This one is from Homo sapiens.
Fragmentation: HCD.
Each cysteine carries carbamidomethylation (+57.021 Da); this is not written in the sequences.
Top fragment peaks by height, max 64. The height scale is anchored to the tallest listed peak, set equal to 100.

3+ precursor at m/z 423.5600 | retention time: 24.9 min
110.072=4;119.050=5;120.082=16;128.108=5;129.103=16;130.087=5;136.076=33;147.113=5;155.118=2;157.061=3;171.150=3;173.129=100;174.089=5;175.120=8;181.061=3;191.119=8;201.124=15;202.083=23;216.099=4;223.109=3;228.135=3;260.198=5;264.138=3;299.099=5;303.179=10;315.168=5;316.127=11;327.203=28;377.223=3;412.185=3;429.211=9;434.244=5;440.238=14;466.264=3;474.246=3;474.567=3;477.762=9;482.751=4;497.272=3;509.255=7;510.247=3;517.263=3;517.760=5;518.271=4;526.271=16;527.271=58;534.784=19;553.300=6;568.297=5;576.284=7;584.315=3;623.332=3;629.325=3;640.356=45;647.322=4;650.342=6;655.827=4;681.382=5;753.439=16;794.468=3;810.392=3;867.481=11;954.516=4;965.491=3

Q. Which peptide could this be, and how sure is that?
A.
- TVNSNLISHQR (90%)

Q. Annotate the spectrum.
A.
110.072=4 [immonium H];119.050=5 [?];120.082=16 [?];128.108=5 [?];129.103=16 [?];130.087=5 [?];136.076=33 [?];147.113=5 [?];155.118=2 [?];157.061=3 [?];171.150=3 [?];173.129=100 [a2];174.089=5 [int NS-CO];175.120=8 [y1];181.061=3 [?];191.119=8 [?];201.124=15 [b2];202.083=23 [int NS];216.099=4 [?];223.109=3 [?];228.135=3 [int NL];260.198=5 [?];264.138=3 [y4^2];299.099=5 [?];303.179=10 [y2];315.168=5 [b3];316.127=11 [int NSN];327.203=28 [?];377.223=3 [y6^2];412.185=3 [?];429.211=9 [int NSNL];434.244=5 [y7^2];440.238=14 [y3];466.264=3 [?];474.246=3 [?];474.567=3 [?];477.762=9 [y8^2];482.751=4 [?];497.272=3 [?];509.255=7 [y4-H2O];510.247=3 [y4-NH3];517.263=3 [?];517.760=5 [?];518.271=4 [?];526.271=16 [y9-NH3^2];527.271=58 [y4];534.784=19 [y9^2];553.300=6 [?];568.297=5 [?];576.284=7 [?];584.315=3 [y10^2];623.332=3 [y5-NH3];629.325=3 [b6];640.356=45 [y5];647.322=4 [?];650.342=6 [?];655.827=4 [?];681.382=5 [?];753.439=16 [y6];794.468=3 [?];810.392=3 [?];867.481=11 [y7];954.516=4 [y8];965.491=3 [?]

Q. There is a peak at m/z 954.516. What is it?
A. mz=954.516; ion=y8; description=the last 8 residues (SNLISHQR), charge 1+

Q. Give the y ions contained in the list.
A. y1, y2, y3, y4, y5, y6, y7, y8, y9 and y10.

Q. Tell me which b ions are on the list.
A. b2, b3 and b6.

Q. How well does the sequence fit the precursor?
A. Theoretical m/z 423.5617; mass error -4.0 ppm.